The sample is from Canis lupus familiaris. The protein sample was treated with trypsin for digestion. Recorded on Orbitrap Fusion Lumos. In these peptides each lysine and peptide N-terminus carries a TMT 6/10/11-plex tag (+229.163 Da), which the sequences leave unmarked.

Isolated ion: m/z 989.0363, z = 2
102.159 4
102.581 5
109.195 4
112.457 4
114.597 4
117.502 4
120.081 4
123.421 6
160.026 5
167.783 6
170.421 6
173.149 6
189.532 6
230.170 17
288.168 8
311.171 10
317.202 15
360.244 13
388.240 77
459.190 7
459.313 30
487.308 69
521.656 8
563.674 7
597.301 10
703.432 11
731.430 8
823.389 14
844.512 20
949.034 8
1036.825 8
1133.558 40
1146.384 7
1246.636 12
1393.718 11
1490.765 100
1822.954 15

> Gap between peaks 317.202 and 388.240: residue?
Difference 71.038, in line with alanine (A) (residue mass 71.037).

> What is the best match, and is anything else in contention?
SAVPFLPVNPEYSATR
Confidence in the match: secure

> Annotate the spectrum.
immonium F at 120.081, intact tag at 230.170, internal PVN at 311.171, b1 at 317.202, a2 at 360.244, b2 at 388.240, a3 at 459.313, b3 at 487.308, y5 at 597.301, a5 at 703.432, b5 at 731.430, y7 at 823.389, b6 at 844.512, y10 at 1133.558, y11 at 1246.636, y12 at 1393.718, y13 at 1490.765

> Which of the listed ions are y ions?
y5, y7, y10, y11, y12 and y13.

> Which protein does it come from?
GIT ArfGAP 1 (GIT1, A0A8C0MXI9), residues 319 to 334.